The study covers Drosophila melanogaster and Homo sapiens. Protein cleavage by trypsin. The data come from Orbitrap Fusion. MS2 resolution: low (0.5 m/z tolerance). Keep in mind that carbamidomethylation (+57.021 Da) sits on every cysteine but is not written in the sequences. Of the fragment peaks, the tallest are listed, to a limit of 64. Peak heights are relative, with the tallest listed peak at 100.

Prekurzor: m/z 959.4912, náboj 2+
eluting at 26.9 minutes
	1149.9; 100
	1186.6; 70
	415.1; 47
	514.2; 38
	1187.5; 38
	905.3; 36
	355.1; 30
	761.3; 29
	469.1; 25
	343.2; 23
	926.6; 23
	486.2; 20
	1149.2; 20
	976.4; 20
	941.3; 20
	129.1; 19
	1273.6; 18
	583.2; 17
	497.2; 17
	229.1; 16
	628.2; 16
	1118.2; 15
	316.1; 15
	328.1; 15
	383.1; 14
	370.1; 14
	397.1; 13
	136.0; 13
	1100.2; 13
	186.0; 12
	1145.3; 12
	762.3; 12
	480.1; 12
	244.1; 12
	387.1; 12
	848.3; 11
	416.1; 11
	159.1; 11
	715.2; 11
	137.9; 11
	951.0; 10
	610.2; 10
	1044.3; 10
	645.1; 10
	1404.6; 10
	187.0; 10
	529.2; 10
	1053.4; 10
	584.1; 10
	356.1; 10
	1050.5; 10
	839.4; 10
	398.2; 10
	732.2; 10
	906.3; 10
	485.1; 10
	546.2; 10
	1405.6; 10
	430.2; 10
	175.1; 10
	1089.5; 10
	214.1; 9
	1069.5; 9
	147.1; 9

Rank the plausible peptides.
#1 VSNNVMSPLAGSPFSSPVK	0.99

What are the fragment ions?
147.1 y1 +K
343.2 y3 +PV
430.2 y4 +S
761.3 y7 +PFS
848.3 y8 +S
905.3 y9 +G
976.4 y10 +A
1089.5 y11 +L
1186.6 y12 +P
1273.6 y13 +S
1404.6 y14 +M
187.0 b2 +VS
415.1 b4 +NN
514.2 b5 +V
645.1 b6 +M
732.2 b7 +S
129.1 y1-H2O
229.1 y2-NH3
397.1 b4-H2O
497.2 b5-NH3
628.2 b6-NH3
715.2 b7-NH3
1053.4 b11-NH3
159.1 a2
387.1 a4
486.2 a5
416.1 b4 isotope
762.3 y7 isotope
906.3 y9 isotope
1187.5 y12 isotope
1405.6 y14 isotope

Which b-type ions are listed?
b2, b4, b5, b6 and b7.